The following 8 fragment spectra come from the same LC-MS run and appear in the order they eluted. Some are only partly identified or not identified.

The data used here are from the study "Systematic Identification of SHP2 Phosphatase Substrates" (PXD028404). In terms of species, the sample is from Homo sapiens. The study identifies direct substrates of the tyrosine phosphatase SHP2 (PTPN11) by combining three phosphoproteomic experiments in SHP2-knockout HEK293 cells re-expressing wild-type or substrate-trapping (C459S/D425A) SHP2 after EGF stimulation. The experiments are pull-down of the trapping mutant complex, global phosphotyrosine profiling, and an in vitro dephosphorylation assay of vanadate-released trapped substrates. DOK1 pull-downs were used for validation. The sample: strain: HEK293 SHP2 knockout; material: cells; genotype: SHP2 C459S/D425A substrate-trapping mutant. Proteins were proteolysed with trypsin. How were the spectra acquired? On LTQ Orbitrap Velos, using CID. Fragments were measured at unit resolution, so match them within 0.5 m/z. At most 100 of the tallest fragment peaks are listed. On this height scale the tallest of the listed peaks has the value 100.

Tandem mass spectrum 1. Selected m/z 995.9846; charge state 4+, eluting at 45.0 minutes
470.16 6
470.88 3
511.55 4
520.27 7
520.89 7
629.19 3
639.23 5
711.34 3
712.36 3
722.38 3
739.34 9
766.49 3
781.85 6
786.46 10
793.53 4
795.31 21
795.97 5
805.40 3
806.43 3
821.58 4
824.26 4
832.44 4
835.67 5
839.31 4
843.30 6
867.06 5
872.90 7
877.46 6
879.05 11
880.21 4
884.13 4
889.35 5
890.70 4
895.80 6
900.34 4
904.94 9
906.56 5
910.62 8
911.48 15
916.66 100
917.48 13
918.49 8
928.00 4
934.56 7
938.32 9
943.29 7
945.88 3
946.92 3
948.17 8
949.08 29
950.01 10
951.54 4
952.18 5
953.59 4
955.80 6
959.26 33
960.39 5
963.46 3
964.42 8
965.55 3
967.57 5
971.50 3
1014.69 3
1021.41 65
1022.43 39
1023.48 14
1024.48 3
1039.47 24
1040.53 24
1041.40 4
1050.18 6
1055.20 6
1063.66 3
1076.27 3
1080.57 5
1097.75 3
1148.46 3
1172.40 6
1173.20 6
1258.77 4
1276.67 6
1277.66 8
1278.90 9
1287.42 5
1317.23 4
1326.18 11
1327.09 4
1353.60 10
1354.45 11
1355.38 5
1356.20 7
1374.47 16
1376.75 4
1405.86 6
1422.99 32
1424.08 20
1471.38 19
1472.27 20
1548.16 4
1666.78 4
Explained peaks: y7 (821.58), y10 (1080.57), y12 (1276.67), y15(2+) (795.31), y25(2+) (1374.47), y25(3+) (916.66), y26(2+) (1422.99), y26(3+) (949.08), y27(2+) (1471.38), b5 (739.34), b7 (938.32), b8 (1039.47), b16(2+) (911.48), b34(3+) (1278.90), b8-H2O (1021.41), b8-H2O M+1 (1022.43)
Best candidate: RY(ph)EPIQATPPPPPLPSQY(ph)AQPSQPVTSASLHIHSK with an M+1 precursor (0.45) or RY(ph)EPIQATPPPPPLPSQYAQPS(ph)Q(deam)PVTSASLHIHSK (0.15) or RY(ph)EPIQATPPPPPLPSQYAQPS(ph)QPVTSASLHIHSK with an M+1 precursor (0.10) or RY(ph)EPIQATPPPPPLPS(ph)QYAQPSQPVTSASLHIHSK with an M+1 precursor (0.05)

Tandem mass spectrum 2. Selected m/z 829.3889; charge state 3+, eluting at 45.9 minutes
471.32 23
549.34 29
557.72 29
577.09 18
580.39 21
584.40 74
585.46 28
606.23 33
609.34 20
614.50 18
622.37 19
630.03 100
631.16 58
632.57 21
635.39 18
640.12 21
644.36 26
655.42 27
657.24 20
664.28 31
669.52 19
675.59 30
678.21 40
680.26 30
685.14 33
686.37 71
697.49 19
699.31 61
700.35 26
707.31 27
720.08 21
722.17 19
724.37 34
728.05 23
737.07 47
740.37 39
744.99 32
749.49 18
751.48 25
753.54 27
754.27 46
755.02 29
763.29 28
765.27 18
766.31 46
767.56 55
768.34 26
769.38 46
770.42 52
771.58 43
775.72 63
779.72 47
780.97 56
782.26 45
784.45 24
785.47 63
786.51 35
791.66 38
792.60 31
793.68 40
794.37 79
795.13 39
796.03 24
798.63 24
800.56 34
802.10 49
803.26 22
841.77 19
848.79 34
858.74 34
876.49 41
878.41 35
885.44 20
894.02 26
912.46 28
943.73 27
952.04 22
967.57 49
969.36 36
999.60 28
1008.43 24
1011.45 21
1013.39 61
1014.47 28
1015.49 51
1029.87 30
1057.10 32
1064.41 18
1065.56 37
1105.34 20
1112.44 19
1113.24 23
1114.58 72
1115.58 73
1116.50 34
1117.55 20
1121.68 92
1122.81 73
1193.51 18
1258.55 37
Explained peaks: y6 (699.31), y7 (770.42), y8 (1013.39), y9 (1114.58), y10(2+) (614.50), y13(2+) (779.72), y19(3+) (767.56), b11 (1258.55), b11(2+) (630.03), b12(2+) (686.37), b13(2+) (737.07), b14(2+) (858.74), b15(2+) (894.02), b19(2+) (1121.68), b9-H2O (1011.45), y4 or b4 (471.32), y5 or b5 (584.40), y17(2+) or b17(2+) (1008.43), y6 M+1 (700.35), y8 M+1 (1014.47)
Best candidate: NAREITQDTNDITY(ph)ADLNLPK with an M+1 precursor (0.50) or N(deam)AREITQDTNDITY(ph)ADLNLPK (0.30) or NAREITQDTN(deam)DITY(ph)ADLNLPK (0.10) or NAREITQDTNDITY(ph)ADLN(deam)LPK (0.10)
Deamidation and a 13C precursor both add about 1 Da.

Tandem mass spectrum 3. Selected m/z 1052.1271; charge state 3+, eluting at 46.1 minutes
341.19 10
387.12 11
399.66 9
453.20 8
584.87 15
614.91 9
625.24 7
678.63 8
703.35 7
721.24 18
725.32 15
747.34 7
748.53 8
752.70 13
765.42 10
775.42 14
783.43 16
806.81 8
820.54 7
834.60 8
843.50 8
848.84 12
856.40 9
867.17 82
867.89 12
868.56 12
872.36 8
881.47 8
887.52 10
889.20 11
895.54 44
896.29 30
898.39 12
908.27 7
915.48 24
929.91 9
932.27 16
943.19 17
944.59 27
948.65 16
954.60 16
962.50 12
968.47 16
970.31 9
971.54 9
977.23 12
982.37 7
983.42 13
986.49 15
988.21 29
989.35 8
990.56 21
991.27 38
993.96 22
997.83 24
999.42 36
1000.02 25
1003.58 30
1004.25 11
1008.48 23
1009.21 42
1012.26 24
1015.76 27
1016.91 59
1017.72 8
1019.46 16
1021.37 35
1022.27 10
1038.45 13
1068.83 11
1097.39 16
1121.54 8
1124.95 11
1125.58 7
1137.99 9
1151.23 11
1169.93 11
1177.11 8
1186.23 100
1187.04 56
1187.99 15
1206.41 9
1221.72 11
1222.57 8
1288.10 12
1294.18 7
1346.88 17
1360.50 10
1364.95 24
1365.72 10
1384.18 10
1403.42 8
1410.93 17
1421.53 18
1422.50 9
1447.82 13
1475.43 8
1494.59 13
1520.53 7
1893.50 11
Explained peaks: y15(2+) (867.17), y16(2+) (895.54), y17(2+) (1016.91), y19(2+) (1137.99), y20(2+) (1186.23), y21(2+) (1221.72), b7 (625.24), b9 (783.43), b12 (1121.54), b17(2+) (872.36), b18(2+) (993.96), y20-H2O(2+) (1177.11), b9-H2O (765.42), b11-H2O (990.56)
Best candidate: GPTSGPQSAPQIY(ph)GPPQY(ph)NIQYSSSAAVK with an M+1 precursor (0.45) or GPTSGPQSAPQIY(ph)GPPQY(ph)N(deam)IQYSSSAAVK (0.25) or GPTSGPQSAPQIY(ph)GPPQY(ph)NIQ(deam)YSSSAAVK (0.10)
Deamidation and a 13C precursor both add about 1 Da.

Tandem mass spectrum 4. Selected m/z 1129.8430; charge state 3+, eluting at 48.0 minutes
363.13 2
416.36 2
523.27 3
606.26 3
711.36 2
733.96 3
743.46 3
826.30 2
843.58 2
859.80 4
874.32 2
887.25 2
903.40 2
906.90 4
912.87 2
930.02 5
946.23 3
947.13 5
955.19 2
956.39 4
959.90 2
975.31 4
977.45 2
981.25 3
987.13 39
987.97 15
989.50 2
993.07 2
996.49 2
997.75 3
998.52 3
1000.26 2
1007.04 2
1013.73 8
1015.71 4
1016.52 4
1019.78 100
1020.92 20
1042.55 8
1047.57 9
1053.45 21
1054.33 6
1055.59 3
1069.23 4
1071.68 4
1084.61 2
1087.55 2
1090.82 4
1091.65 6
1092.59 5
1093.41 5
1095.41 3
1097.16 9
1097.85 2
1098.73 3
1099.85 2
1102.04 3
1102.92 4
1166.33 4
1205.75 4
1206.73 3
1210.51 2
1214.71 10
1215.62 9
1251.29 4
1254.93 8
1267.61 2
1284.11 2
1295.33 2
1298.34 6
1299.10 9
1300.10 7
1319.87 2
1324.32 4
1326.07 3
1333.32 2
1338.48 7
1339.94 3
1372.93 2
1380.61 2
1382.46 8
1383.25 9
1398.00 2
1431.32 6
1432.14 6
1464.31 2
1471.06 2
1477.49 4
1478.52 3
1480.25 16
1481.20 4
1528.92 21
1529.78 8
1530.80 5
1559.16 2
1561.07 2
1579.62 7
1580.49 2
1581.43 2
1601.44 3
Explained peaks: y5 (523.27), y12 (1380.61), y13 (1477.49), y19(2+) (1102.04), y21(2+) (1214.71), y26(2+) (1480.25), y27(2+) (1528.92), y27(3+) (1019.78), b19(2+) (1047.57), y24-H3PO4(2+) (1333.32), y27-H2O(3+) (1013.73), b24-H3PO4(2+) (1326.07), y26(3+) or y27-H3PO4(3+) (987.13), y18(2+) or y28(3+) (1053.45), y24(2+) or b13 (1382.46), prec-H3PO4(3+) (1097.16), y13 M+1 (1478.52)
Best candidate: TQTPPVS(ph)PAPQPTEERLPSSPVY(ph)EDAASFK with an M+1 precursor (0.65) or TQTPPVS(ph)PAPQPTEERLPSS(ph)PVYEDAASFK with an M+1 precursor (0.15) or TQTPPVSPAPQPT(ph)EERLPSSPVY(ph)EDAASFK with an M+1 precursor (0.05)
The doubt is over which residue is modified.

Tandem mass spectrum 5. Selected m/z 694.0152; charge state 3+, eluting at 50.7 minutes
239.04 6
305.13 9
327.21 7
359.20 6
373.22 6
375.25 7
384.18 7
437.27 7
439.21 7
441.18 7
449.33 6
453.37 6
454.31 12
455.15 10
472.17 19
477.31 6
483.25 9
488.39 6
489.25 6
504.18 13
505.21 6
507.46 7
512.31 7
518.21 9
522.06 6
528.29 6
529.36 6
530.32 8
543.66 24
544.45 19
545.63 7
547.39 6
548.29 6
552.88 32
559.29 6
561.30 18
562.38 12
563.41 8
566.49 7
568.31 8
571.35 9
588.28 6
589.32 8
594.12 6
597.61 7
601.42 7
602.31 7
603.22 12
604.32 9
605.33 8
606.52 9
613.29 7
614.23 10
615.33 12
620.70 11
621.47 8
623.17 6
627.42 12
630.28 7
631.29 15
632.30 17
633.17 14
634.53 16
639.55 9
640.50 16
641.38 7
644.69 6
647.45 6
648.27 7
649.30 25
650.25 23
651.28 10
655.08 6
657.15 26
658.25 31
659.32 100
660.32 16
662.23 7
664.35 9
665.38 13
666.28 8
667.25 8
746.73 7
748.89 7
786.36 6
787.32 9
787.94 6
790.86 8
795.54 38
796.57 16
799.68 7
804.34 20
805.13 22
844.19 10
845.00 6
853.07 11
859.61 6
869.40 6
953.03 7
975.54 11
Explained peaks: y3 (375.25), y5 (589.32), y9(2+) (552.88), y10(2+) (602.31), y11(2+) (659.32), y14(2+) (804.34), b5 (472.17), b10 (975.54), b16(2+) (853.07), y5-H2O (571.35), y14-H2O(2+) (795.54), b7-NH3 (649.30)
Best candidate: ATGNQPPPLVGTY(ph)NTLLSR with an M+1 precursor (0.60) or ATGNQPPPLVGT(ph)YNTLLSR with an M+1 precursor (0.20)
The doubt is over which residue is modified.

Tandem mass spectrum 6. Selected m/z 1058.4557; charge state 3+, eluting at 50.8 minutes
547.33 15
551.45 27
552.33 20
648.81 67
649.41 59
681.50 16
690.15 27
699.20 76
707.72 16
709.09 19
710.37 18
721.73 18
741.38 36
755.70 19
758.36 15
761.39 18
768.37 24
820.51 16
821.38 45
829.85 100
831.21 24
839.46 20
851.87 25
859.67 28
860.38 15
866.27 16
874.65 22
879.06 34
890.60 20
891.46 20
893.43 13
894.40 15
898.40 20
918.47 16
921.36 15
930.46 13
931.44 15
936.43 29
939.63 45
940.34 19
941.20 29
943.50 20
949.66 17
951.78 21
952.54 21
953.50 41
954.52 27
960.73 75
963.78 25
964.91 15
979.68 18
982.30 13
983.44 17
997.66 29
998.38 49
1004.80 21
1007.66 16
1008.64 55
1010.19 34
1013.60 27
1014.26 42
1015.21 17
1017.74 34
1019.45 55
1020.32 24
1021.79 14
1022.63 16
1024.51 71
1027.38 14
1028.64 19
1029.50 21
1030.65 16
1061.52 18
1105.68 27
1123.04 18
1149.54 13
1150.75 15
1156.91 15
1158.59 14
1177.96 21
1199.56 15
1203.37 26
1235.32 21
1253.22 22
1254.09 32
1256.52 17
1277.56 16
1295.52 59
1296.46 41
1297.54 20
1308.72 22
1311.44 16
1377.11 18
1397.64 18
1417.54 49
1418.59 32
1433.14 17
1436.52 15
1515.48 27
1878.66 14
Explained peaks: y4 (551.45), y7 (866.27), y8 (953.50), y12 (1295.52), y14(2+) (755.70), y15(2+) (829.85), y16(2+) (879.06), y17(2+) (960.73), y22(2+) (1203.37), b7 (768.37), b8 (839.46), b14 (1515.48), b14(2+) (758.36), b17(2+) (939.63), y6-H2O (761.39), y12-H2O (1277.56), b8-H3PO4 (741.38), b8-H2O (821.38), b17-H3PO4(2+) (890.60), b19-H2O(2+) (1022.63), b21-H3PO4(2+) (1061.52), b27-H3PO4(2+) (1377.11), y8-NH3 or b9-H2O (936.43), y8 M+1 (954.52), y12 M+1 (1296.46)
Best candidate: VS(ph)PSSTEADGELYVFNTPSGTSSVETQM(ox)R with an M+1 precursor (0.35) or VSPSST(ph)EADGELYVFNTPSGTSSVETQ(deam)M(ox)R (0.30) or VSPSS(ph)TEADGELYVFNTPSGTSSVETQM(ox)R with an M+1 precursor (0.10) or VSPS(ph)STEADGELYVFNTPSGTSSVETQM(ox)R with an M+1 precursor (0.10)

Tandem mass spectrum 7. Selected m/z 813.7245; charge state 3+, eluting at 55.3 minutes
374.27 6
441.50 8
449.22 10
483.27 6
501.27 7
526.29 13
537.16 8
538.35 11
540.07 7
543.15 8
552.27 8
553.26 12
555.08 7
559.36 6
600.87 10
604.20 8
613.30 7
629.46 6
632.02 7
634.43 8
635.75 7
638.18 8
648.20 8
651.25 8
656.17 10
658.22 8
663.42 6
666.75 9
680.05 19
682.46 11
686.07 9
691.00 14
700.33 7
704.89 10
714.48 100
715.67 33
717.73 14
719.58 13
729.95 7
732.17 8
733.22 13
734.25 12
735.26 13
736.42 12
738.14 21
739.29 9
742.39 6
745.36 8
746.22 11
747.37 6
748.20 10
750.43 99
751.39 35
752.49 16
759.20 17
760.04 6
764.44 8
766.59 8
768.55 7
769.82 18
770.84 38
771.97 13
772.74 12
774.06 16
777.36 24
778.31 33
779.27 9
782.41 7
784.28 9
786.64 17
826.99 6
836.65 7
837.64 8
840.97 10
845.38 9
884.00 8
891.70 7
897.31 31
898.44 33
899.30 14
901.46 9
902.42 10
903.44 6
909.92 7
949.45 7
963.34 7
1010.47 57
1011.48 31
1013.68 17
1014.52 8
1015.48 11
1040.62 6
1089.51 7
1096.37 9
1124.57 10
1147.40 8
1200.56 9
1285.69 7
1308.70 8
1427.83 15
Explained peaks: y5 (663.42), y6 (750.43), y7 (897.31), y7(2+) (449.22), y8 (1010.47), b5 (742.39), b8 (1089.51), b13(2+) (845.38), y6-NH3 (733.22), y6 M+1 (751.39), y8 M+1 (1011.48)
Best candidate: M(ox)KWVT(ph)FISLLLLFSSAY(ph)SR with an M+1 precursor (0.25) or M(ox)KWVTFIS(ph)LLLLFSSAY(ph)SR with an M+1 precursor (0.15)
The doubt is over which residue is modified.

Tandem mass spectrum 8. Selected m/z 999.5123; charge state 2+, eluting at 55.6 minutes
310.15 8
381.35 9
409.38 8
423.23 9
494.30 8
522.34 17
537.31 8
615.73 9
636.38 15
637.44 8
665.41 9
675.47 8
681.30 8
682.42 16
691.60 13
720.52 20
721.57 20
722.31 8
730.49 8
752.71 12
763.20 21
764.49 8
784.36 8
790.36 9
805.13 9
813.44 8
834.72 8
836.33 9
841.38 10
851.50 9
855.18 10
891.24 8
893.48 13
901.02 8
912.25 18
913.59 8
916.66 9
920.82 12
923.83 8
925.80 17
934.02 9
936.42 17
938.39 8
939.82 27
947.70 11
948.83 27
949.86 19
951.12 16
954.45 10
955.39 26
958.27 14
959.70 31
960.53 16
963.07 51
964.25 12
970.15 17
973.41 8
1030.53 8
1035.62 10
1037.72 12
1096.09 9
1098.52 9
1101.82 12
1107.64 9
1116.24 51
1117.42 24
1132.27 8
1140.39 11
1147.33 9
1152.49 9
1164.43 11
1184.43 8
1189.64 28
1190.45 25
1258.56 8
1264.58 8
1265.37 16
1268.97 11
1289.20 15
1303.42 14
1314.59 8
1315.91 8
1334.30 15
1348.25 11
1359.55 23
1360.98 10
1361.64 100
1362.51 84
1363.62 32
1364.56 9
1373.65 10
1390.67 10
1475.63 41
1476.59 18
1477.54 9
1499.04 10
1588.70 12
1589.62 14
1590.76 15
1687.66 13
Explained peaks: y3 (423.23), y6 (721.57), y7 (836.33), y10 (1264.58), y11 (1361.64), y11(2+) (681.30), y12 (1475.63), y13 (1588.70), y15(2+) (901.02), b4 (409.38), b5 (522.34), b6 (636.38), b12 (1390.67), b11-H2O (1258.56), b12-NH3 (1373.65), a4 (381.35), y2 or b3 (310.15), y14 or b15 (1687.66), b6 M+1 (637.44), y11 M+1 (1362.51), y12 M+1 (1476.59), y13 M+1 (1589.62)
Best candidate: VPIVINPNAY(ph)DNLAIYK with an M+1 precursor (0.99)